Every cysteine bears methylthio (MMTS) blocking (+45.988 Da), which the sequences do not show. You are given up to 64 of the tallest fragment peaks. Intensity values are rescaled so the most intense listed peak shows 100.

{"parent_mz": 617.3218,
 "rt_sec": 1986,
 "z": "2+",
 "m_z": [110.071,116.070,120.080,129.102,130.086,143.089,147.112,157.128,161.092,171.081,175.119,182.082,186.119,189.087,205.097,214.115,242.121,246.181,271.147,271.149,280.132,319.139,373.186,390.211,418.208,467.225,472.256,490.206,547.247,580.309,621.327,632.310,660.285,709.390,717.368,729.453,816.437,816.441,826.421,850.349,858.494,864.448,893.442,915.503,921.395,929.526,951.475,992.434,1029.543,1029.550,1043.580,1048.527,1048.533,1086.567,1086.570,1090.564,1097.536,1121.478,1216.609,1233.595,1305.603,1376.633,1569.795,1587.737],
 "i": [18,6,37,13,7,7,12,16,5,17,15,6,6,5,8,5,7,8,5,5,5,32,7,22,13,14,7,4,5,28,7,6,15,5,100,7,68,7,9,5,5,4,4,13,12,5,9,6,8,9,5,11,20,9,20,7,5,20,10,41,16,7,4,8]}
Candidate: FGNVVHLYER
Posterior probability: 0.99
Mods: none
Bonds covered: 8 of 9
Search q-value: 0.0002
Precursor neutral mass: 1232.629 Da
Order not shown by the fragments: Y8-E9
Peaks accounted for: {"H immonium": 110.071, "F immonium": 120.080, "y1": 175.119, "b2": 205.097, "b3": 319.139, "a4": 390.211, "b4": 418.208, "y3": 467.225, "y4": 580.309, "y5": 717.368, "y6": 816.437, "y7": 915.503, "y8": 1029.550, "y9": 1086.570}
Apparently also in the isolation window: AAHDAGHFNAEIAAVEVK (3+, m/z 617.31): y1 147.112, y2 246.181, b7 660.285, y7 729.453, y8 858.494, b9 921.395, y9 929.526, b10 992.434, b11 1121.478, b13 1305.603, b14 1376.633

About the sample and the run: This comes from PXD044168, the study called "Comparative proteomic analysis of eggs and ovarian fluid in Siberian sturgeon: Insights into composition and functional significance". The sample comes from Acipenser baerii. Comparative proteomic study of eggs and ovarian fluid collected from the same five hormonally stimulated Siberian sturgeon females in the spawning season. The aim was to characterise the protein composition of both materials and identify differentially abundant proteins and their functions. The protease here was trypsin. MS/MS acquired on Orbitrap Exploris 480.